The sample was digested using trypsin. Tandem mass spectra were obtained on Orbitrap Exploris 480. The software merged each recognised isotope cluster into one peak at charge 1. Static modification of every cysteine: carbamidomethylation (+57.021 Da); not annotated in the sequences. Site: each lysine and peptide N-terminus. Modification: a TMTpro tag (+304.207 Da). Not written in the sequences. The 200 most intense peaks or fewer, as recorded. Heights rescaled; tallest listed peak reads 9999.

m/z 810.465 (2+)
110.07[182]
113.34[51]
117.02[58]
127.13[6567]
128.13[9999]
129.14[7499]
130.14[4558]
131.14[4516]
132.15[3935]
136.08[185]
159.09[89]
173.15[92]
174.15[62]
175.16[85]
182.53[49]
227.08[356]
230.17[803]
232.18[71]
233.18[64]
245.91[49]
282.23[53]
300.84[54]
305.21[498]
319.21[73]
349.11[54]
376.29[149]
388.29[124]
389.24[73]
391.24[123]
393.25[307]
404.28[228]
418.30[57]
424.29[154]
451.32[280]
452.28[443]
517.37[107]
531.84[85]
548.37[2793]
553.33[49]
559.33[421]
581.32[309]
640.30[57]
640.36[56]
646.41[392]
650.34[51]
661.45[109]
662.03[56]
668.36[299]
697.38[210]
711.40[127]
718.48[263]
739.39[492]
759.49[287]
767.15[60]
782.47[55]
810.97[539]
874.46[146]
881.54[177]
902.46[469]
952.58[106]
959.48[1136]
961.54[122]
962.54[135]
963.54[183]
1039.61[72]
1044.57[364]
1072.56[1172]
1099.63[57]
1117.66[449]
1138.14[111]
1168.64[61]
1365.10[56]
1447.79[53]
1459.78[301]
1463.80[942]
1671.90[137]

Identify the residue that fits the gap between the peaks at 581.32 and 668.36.
Subtraction gives 87.04, which matches the residue mass of serine (S) (87.03).

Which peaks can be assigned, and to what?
[(451.32, "y1+ +K"), (548.37, "y2+ +P"), (661.45, "y3+ +L"), (718.48, "y4+ +G"), (881.54, "y5+ +Y"), (952.58, "y6+ +A"), (1039.61, "y7+ +S"), (1168.64, "y8+ +E"), (452.28, "b1+ +F"), (581.32, "b2+ +E"), (668.36, "b3+ +S"), (739.39, "b4+ +A"), (902.46, "b5+ +Y"), (959.48, "b6+ +G"), (1072.56, "b7+ +L"), (650.34, "b3-H2O+"), (424.29, "a1+"), (553.33, "a2+"), (640.36, "a3+"), (711.40, "a4+"), (874.46, "a5+"), (1044.57, "a7+"), (136.08, "imm. Y"), (305.21, "intact tag"), (127.13, "tag reporter"), (128.13, "tag reporter"), (129.14, "tag reporter"), (130.14, "tag reporter"), (131.14, "tag reporter"), (132.15, "tag reporter")]

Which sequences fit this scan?
FESAYGLPK, 99%

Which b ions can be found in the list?
b1, b2, b3, b4, b5, b6 and b7.

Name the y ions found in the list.
y1, y2, y3, y4, y5, y6, y7 and y8.

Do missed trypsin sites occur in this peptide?
None were missed.